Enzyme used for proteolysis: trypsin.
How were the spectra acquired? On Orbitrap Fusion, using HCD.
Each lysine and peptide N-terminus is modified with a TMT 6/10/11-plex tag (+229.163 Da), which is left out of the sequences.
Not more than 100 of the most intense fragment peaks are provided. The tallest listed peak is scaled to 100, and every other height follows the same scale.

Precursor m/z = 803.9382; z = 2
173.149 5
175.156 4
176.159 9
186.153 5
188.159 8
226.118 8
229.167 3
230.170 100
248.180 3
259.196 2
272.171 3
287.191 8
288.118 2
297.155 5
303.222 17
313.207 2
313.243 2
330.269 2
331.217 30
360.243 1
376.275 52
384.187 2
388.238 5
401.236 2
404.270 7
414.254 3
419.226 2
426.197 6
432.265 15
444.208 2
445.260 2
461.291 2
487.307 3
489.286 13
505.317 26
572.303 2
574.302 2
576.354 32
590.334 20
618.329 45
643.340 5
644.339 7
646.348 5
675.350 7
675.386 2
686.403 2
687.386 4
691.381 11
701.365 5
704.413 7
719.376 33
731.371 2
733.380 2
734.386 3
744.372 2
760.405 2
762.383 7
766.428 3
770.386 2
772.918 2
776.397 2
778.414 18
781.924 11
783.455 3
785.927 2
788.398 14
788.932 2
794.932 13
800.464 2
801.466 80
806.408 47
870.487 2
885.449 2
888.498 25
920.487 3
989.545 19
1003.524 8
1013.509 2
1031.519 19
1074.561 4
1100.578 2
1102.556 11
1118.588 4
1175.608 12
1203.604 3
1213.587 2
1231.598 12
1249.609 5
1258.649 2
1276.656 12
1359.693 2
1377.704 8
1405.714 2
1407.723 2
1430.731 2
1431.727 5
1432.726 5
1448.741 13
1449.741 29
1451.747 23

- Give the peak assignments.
  376.28: y1 +K, 505.32: y2 +E, 576.35: y3 +A, 704.41: y4 +Q, 801.47: y5 +P, 401.24: y5(2+), 888.50: y6 +S, 989.55: y7 +T, 1118.59: y8 +E, 1175.61: y9 +G, 1276.66: y10 +T, 331.22: b1 +T, 432.27: b2 +T, 489.29: b3 +G, 618.33: b4 +E, 719.38: b5 +T, 806.41: b6 +S, 1031.52: b8 +PQ, 1102.56: b9 +A, 1231.60: b10 +E, 487.31: y2-H2O, 686.40: y4-H2O, 687.39: y4-NH3, 783.46: y5-H2O, 870.49: y6-H2O, 1100.58: y8-H2O, 1258.65: y10-H2O, 414.25: b2-H2O, 701.37: b5-H2O, 788.40: b6-H2O, 885.45: b7-H2O, 1013.51: b8-H2O, 1213.59: b10-H2O, 303.22: a1, 404.27: a2, 461.29: a3, 590.33: a4, 691.38: a5, 778.41: a6, 1003.52: a8, 1074.56: a9, 1203.60: a10, 794.93: precursor-H2O(2+), 226.12: int. PQ, 288.12: int. TGE, 297.16: int. PQA, 384.19: int. SPQA, 426.20: int. PQAE, 230.17: cleaved tag

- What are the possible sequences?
    TTGETSPQAEK - 99%

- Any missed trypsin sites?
  Missed sites: 0.

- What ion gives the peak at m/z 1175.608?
  What appears at m/z 1175.608 is y9, namely the last 9 residues (GETSPQAEK), charge 1+.